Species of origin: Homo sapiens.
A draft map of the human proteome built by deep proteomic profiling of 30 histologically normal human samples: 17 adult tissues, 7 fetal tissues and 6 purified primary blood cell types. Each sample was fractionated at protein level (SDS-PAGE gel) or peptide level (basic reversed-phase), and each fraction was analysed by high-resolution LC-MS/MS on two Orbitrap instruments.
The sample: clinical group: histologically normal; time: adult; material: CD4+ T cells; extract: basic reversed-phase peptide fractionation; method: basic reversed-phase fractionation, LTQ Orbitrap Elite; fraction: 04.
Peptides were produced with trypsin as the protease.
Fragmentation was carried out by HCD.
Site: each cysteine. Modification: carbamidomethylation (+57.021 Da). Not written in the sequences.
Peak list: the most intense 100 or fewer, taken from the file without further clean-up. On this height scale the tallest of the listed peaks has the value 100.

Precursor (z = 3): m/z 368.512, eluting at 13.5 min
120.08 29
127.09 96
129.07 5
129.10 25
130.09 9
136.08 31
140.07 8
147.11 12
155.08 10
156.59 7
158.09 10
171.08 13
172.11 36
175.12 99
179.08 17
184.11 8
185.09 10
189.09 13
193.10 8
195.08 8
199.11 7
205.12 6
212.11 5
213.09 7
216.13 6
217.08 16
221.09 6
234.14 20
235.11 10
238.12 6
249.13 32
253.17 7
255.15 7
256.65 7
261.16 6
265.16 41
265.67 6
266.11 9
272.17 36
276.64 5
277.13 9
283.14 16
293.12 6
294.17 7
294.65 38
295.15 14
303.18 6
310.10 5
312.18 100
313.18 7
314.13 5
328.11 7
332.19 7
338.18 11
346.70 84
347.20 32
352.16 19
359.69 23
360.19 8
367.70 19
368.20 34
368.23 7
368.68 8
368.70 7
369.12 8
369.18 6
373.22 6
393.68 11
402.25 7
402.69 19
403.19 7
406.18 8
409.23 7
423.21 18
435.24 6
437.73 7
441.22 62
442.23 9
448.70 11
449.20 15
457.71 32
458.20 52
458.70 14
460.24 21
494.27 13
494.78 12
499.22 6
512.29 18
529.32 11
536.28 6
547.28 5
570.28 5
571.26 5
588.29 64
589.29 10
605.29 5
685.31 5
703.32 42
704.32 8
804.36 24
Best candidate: [+43.0058]-KQTDFEHR
Confidence: 99%
Modifications: carbamylation on the N-terminus
Chemical formula: C46H70N16O16
Bonds covered: 7 of 7
From protein: ATP-dependent 6-phosphofructokinase, platelet type (PFKP, Q01813)
Protein positions: 737-744
Taxon: Homo sapiens
Order not shown by the fragments: none
Fragment assignments: F immonium = 120.08 | y(2)^2 = 156.59 | y(1)-NH3 = 158.09 | b(1) = 172.11 | y(1) = 175.12 | int(TD-CO) = 189.09 | y(3)-H2O^2 = 212.11 | int(TD) = 217.08 | a(2) = 272.17 | b(2)-NH3 = 283.14 | y(2)-H2O = 294.17 | y(4)^2 = 294.65 | y(4)^2 iso1 = 295.15 | y(2) = 312.18 | y(2) iso1 = 313.18 | y(5)^2 = 352.16 | a(3) = 373.22 | y(6)-H2O^2 = 393.68 | y(6)^2 = 402.69 | y(6)^2 iso1 = 403.19 | y(3)-H2O = 423.21 | y(3) = 441.22 | y(3) iso1 = 442.23 | y(7)-H2O^2 = 457.71 | y(7)-NH3^2 = 458.20 | y(7)-NH3^2 iso1 = 458.70 | b(4)-NH3 = 499.22 | y(4)-H2O = 570.28 | y(4)-NH3 = 571.26 | y(4) = 588.29 | y(4) iso1 = 589.29 | y(5)-H2O = 685.31 | y(5) = 703.32 | y(5) iso1 = 704.32 | y(6) = 804.36